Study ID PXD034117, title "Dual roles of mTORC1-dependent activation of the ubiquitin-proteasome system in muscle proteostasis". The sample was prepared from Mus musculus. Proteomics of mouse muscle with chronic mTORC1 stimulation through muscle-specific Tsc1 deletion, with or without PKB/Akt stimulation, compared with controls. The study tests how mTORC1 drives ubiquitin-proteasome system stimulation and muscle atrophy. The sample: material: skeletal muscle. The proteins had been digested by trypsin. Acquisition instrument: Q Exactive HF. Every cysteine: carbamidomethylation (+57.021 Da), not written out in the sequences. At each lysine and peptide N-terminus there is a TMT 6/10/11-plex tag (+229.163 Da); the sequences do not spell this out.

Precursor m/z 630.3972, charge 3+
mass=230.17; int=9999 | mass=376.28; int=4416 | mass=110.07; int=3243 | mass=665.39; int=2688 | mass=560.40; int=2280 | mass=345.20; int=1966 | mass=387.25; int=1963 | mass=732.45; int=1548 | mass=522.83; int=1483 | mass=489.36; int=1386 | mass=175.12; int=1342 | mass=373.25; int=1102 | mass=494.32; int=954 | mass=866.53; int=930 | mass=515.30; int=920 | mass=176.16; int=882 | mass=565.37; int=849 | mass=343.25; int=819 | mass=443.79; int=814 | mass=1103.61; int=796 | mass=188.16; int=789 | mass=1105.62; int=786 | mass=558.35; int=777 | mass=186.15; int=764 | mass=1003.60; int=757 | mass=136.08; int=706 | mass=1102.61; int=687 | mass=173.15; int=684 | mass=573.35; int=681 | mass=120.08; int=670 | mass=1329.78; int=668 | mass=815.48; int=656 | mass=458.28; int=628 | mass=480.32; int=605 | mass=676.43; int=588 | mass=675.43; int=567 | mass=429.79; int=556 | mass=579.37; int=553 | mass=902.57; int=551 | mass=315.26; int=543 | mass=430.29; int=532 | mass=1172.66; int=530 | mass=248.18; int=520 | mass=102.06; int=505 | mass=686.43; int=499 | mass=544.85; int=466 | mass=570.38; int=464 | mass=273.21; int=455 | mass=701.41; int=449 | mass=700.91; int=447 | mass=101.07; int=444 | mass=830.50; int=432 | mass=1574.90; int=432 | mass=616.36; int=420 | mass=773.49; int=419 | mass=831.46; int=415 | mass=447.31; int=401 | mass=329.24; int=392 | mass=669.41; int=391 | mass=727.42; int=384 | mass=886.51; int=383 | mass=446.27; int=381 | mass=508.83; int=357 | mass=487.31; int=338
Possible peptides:
1. GKELTGLGN[Deamidated]ALK (secure, 99%)
Modifications: deamidation on N9
Chemical formula: C76[13C]12H152N17[15N]3O24
Explained intensity: 50%
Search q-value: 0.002
Protein: Very long-chain specific acyl-CoA dehydrogenase, mitochondrial (Acadvl, P50544)
Position in protein: 482-493
Organism: Mus musculus
Assignments: immonium E at 102.06, cleaved tag at 230.17, y1 at 376.28, b3^2 at 387.25, b4^2 at 443.79, y2 at 489.36, b5^2 at 494.32, b6^2 at 522.83, y3 at 560.40, b7^2 at 579.37, b9^2 at 665.39, y4 at 675.43, b10^2 at 700.91, b10^2+i at 701.41, y5 at 732.45, b3 at 773.49, y8 at 1003.60, b9 at 1329.78